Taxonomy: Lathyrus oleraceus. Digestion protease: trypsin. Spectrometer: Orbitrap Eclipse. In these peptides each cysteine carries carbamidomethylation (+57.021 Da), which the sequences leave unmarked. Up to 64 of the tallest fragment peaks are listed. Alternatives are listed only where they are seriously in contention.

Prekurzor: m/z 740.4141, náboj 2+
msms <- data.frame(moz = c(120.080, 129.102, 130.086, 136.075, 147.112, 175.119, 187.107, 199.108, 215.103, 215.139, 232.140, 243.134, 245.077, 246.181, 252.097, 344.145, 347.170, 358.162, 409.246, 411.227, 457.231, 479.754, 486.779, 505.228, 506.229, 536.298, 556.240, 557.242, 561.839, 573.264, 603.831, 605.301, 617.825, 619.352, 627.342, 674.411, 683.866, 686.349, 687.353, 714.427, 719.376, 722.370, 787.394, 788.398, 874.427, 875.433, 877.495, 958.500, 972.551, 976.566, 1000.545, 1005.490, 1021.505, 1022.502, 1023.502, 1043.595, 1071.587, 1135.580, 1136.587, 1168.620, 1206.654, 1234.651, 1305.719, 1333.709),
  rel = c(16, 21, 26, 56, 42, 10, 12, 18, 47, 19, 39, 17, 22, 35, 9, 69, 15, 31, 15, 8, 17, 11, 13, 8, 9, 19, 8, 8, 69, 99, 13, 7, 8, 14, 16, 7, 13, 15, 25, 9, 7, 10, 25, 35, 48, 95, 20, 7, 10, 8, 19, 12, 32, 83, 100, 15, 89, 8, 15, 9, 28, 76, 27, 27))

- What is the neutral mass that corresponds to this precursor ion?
  1478.814 Da [(m/z − 1.00728) × 2].

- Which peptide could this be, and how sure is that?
  LEDLRIPYAYVK
Assignment confidence: 0.99

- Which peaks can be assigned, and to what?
  129.102 -> y1-H2O, 130.086 -> y1-NH3, 136.075 -> imm. Y, 147.112 -> y1, 215.139 -> a2, 243.134 -> b2, 246.181 -> y2, 358.162 -> b3, 409.246 -> y3, 536.298 -> b9++, 561.839 -> y9++, 617.825 -> b10++, 619.352 -> y10++, 627.342 -> b5, 683.866 -> y11++, 972.551 -> a8, 1000.545 -> b8, 1043.595 -> a9, 1071.587 -> b9, 1206.654 -> a10, 1234.651 -> b10, 1305.719 -> a11, 1333.709 -> b11
Probably mixed in: VDELFSTIPEDGR, 2+, precursor 739.36. Ions: 175.119 -> y1, 215.103 -> b2, 232.140 -> y2, 344.145 -> b3, 347.170 -> y3, 457.231 -> b4, 573.264 -> y5, 686.349 -> y6, 787.394 -> y7, 874.427 -> y8